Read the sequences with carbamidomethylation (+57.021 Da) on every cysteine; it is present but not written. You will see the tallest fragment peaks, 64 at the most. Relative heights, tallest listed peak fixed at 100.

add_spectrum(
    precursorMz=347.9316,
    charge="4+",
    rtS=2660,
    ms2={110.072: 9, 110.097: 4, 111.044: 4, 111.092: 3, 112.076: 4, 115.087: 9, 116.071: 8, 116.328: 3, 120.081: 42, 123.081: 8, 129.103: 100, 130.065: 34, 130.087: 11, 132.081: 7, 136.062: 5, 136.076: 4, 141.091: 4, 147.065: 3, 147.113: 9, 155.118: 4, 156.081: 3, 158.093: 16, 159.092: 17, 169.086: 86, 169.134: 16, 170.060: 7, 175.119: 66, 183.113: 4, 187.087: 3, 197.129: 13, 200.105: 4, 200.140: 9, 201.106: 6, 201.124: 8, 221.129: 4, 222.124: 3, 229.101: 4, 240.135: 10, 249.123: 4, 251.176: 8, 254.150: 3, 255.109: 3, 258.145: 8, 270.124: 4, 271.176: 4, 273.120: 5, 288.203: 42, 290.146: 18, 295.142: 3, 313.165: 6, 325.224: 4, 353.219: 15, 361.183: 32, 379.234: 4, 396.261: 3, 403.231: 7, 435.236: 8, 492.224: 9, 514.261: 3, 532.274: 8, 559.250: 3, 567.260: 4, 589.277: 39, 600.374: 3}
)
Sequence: KEWDLKPMADR
Probability: 0.99
Next best: none close
Modifications: none | Molecular formula: C61H97N17O18S | Precursor mass error: +3.9 ppm | Matched intensity: 28% | Bond coverage: 7 of 10 | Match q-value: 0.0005 | Protein's organism: Mus musculus | Observed mass: 1387.697 Da | Residues the ladder does not order: K1-E2, W3-D4, L5-K6
Identified fragments: 175.119 -> y1; 290.146 -> y2; 361.183 -> y3; 492.224 -> y4; 589.277 -> y5; 295.142 -> y5++; 258.145 -> b2; 559.250 -> b4; 158.093 -> y1-NH3; 273.120 -> y2-NH3; 240.135 -> b2-H2O; 159.092 -> imm(W)

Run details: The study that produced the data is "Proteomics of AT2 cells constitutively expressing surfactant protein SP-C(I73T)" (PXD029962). The sample was obtained from Mus musculus. Conditions of this sample: strain: C57BL/6J; material: isolated lung alveolar type 2 cells; genotype: Sftpc I73T knock-in with Emc3 deletion in AT2 cells (I73T/CreERT;Emc3 flox/flox). Digestion enzyme: trypsin. Peptides were fragmented with HCD and the spectra were recorded on Q Exactive HF.